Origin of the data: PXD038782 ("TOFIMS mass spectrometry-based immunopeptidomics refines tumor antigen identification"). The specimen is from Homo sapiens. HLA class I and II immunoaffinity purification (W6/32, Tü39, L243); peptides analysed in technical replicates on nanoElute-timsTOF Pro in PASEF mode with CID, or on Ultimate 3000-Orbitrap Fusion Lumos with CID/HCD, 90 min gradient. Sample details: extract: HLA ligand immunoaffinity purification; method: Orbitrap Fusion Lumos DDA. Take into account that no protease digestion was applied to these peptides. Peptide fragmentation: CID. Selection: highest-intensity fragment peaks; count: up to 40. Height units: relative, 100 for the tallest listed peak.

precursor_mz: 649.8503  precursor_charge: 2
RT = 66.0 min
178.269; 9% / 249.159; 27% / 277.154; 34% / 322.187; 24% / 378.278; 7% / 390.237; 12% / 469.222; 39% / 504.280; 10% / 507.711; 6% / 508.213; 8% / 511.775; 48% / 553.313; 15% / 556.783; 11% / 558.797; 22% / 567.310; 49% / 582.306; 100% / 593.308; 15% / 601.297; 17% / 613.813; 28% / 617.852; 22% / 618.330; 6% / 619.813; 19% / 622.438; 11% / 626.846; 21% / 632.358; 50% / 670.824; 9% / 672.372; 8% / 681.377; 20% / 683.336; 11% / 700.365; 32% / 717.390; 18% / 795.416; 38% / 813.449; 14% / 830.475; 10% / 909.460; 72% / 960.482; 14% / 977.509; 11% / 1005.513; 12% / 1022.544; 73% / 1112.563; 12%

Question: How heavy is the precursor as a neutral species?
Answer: With 1.00728 as the proton mass, (m/z − 1.00728) × 2 = 1297.686 Da.

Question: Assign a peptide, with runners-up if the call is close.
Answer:
1) IYLNNVIM[Oxidation]RF (prob. 0.99)

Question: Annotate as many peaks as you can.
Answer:
m/z 322.187: y2
m/z 469.222: y3
m/z 582.306: y4
m/z 681.377: y5
m/z 795.416: y6
m/z 909.460: y7
m/z 1022.544: y8
m/z 511.775: y8^2
m/z 593.308: y9^2
m/z 277.154: b2
m/z 390.237: b3
m/z 504.280: b4
m/z 717.390: b6
m/z 830.475: b7
m/z 977.509: b8
m/z 567.310: b9^2
m/z 1005.513: y8-NH3
m/z 601.297: b5-NH3
m/z 700.365: b6-NH3
m/z 813.449: b7-NH3
m/z 960.482: b8-NH3
m/z 558.797: b9-NH3^2
m/z 249.159: a2
m/z 617.852: precursor-CH4SO^2

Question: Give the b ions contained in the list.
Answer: b2, b3, b4, b6, b7, b8 and b9.

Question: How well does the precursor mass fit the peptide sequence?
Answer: m/z (calc) = 649.8499; error = +0.6 ppm.

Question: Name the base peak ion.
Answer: The peak at m/z 582.306 comes from y4, that is, the last 4 residues (IMRF), charge 1+.

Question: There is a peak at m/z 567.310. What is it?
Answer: m/z 567.310 = b9^2; the first 9 residues (IYLNNVIMR), charge 2+.